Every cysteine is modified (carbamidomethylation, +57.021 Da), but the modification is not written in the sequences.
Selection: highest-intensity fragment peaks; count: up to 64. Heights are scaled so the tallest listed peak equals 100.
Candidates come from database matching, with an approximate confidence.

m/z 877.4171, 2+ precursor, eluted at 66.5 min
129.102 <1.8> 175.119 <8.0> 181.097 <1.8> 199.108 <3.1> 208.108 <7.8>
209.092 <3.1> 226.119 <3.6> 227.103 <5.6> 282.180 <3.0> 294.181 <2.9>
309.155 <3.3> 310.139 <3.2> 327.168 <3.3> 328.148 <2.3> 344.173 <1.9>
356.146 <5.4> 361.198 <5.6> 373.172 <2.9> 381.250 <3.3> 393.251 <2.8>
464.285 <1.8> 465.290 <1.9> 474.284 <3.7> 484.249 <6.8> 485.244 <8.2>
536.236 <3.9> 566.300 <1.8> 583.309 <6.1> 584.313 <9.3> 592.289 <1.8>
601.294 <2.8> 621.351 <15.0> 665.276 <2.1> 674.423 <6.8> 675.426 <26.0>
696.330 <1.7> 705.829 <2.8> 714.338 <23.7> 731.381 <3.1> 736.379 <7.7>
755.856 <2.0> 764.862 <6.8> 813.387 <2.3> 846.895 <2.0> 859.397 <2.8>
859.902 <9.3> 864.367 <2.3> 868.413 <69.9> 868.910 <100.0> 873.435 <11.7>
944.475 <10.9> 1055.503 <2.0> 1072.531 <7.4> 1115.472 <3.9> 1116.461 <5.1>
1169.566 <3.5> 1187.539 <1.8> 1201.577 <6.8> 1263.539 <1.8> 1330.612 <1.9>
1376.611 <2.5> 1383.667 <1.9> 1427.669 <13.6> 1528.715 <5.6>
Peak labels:
175.119 y1
181.097 internal PT-H2O
199.108 internal PT
208.108 b2-H2O
209.092 b2-NH3
226.119 b2
227.103 internal PE
309.155 b3-H2O
310.139 b3-NH3
327.168 b3
328.148 internal TPE
344.173 y2-NH3
356.146 internal PEE
361.198 y2
474.284 y3
536.236 b5-NH3
592.289 y9-H2O++
601.294 y9++
621.351 y4
665.276 b6-NH3
705.829 y11-NH3++
714.338 y11++
736.379 y5
755.856 y12-H2O++
764.862 y12++
813.387 y13++
864.367 b8-NH3
868.413 prec-H2O++
868.910 prec-NH3++
873.435 y6
944.475 y7
1055.503 y8-NH3
1072.531 y8
1115.472 b10-H2O
1116.461 b10-NH3
1201.577 y9
1263.539 b11-NH3
1330.612 y10
1376.611 b12-NH3
1427.669 y11
1528.715 y12
Candidate: QPTPEEQAHDFLWR - confident
Mods: none
Formula: C79H112N22O24
Theoretical neutral mass: 1752.8220 Da
Error: -1.3 ppm
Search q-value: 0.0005
Protein: Polyphosphate kinase 2 family protein (F7D13_10360, A0ABX6ELT7)
Residues: 95-108
Measured neutral mass: 1752.820 Da

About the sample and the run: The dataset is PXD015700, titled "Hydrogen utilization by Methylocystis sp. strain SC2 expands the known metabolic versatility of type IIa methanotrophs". Taxonomy: Methylocystis hydrogenophila. Sample conditions: strain: SC2; material: cells. Protease: trypsin. Spectra were acquired on Q Exactive.